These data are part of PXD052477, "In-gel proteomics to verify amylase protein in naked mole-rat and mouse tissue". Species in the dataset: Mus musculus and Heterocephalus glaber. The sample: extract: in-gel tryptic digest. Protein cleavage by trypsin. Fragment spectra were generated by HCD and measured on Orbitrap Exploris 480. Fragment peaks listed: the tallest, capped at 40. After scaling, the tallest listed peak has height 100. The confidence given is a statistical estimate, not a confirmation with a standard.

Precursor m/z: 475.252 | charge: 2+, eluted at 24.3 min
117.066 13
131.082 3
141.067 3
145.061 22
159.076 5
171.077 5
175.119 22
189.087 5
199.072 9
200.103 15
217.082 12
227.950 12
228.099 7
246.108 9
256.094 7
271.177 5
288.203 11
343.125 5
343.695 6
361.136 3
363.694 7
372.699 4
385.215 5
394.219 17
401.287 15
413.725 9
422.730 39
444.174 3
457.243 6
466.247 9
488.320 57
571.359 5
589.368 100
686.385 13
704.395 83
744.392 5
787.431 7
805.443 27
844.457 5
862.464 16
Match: SGTDTSLIR (confident)
Mods: none; Elemental formula: C38H68N12O16; Calculated monoisotopic mass: 948.4876 Da; Intensity explained: 88%; Bonds covered: 8 of 8; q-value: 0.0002; From protein: T-complex protein 1 subunit zeta (Cct6a, G5ASS3); Position in protein: 200-208; Measured neutral mass: 948.489 Da
Matched peaks: 175.12 = y1, 288.20 = y2, 401.29 = y3, 488.32 = y4, 589.37 = y5, 704.40 = y6, 805.44 = y7, 862.46 = y8, 145.06 = b2, 246.11 = b3, 361.14 = b4, 271.18 = y2-NH3, 571.36 = y5-H2O, 686.39 = y6-H2O, 343.70 = y6-H2O(2+), 787.43 = y7-H2O, 394.22 = y7-H2O(2+), 844.46 = y8-H2O, 422.73 = y8-H2O(2+), 228.10 = b3-H2O, 343.13 = b4-H2O, 444.17 = b5-H2O, 117.07 = a2, 466.25 = prec-H2O(2+), 131.08 = internal GT-CO, 141.07 = internal GT-H2O, 159.08 = internal GT, 171.08 = internal TS-H2O, 189.09 = internal TS, 199.07 = internal TD-H2O, 217.08 = internal TD